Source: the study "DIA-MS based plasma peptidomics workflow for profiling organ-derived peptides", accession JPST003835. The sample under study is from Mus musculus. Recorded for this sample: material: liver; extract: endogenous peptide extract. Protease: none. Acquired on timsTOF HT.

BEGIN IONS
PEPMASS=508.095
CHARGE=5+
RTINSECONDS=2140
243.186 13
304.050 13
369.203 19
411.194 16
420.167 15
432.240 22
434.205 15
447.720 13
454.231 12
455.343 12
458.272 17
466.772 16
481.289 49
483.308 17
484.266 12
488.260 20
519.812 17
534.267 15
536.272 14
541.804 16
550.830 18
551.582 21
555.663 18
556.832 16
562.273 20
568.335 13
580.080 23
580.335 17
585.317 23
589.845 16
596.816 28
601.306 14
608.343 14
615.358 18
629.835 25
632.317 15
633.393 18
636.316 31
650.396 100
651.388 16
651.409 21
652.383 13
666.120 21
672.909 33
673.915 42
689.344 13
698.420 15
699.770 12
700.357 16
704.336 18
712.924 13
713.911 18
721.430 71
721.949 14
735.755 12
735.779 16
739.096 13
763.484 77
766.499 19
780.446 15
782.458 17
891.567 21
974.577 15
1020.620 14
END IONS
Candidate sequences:
1) ALMQKFTFKPPINEKLSLKFR | fairly confident, 90%
Modified residues: none; Chemical formula: C120H194N30O28S; Explained intensity: 32%; Bonds covered: 9 of 20; Order taken from the database: A1-Q4, K5-F8, P11-N13, S17-K19, F20-R21
Assignments: internal-PINE (454.231), y12^3 (481.289), b8^2 (484.266), y5 (650.396), y11^2 (672.909), y17^3 (698.420), y12-17^2 (712.924), y12^2 (721.430), b19^3 (739.096), y6 (763.484), y7 (891.567), y8 (1020.620)